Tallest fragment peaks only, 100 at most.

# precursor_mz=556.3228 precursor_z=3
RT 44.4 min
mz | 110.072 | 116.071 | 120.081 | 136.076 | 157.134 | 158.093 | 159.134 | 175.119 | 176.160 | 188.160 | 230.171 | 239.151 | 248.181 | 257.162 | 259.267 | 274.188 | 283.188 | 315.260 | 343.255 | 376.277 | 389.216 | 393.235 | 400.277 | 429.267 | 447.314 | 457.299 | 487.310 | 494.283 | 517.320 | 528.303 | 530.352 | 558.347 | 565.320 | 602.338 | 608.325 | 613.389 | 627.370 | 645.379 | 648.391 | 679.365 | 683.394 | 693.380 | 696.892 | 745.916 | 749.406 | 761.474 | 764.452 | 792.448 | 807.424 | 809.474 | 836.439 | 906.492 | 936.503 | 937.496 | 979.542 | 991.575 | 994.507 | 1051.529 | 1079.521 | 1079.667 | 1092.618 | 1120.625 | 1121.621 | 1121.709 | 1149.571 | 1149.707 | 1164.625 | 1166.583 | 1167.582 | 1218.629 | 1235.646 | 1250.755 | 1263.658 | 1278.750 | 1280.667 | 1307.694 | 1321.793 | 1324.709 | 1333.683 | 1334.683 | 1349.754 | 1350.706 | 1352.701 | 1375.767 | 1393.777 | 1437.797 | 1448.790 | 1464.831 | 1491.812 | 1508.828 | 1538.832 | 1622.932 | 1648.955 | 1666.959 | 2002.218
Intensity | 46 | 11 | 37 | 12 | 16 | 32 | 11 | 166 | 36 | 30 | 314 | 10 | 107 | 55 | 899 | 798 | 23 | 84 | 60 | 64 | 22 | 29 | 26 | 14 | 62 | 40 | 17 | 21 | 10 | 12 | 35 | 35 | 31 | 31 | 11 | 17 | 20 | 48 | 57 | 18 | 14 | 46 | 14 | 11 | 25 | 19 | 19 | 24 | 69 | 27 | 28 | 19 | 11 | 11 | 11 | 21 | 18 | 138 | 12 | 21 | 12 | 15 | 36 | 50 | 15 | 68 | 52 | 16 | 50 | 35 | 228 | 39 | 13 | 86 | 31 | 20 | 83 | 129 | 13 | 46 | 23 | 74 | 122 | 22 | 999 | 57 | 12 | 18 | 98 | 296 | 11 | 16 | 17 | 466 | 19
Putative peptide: [TMT6plex]-IGGTSFK[TMT6plex]EDVR
Chance of being right: 99%
Could also be: n/a
Modifications: a TMT 6/10/11-plex tag on the N-terminus and a TMT 6/10/11-plex tag on K7; Chemical formula: C68[13C]8H125N17[15N]2O22; Precursor error: +0.6 ppm; Intensity explained: 52%; Bond coverage: 10 of 10; Observed mass: 1665.947 Da; Order taken from the database: none
Explained peaks:
1393.777  b9
274.188  y2
1666.959  precursor
230.171  intact tag
175.119  y1
1324.709  y10
1278.750  b8
315.260  a1
1149.707  b7
343.255  b1
257.162  y2-NH3
1121.709  a7
645.379  b5
457.299  b3
1250.755  a8
120.081  imm. F
530.352  a4
558.347  b4
158.093  y1-NH3
602.338  K[TMT6plex]ED internal
400.277  b2
749.406  FK[TMT6plex]ED internal
792.448  b6
1375.767  b9-H2O
389.216  y3
627.370  b5-H2O
1307.694  y10-NH3
764.452  a6

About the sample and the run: Derived from Bacillus subtilis PY79. enzyme=trypsin. The instrument in this experiment was Orbitrap Fusion.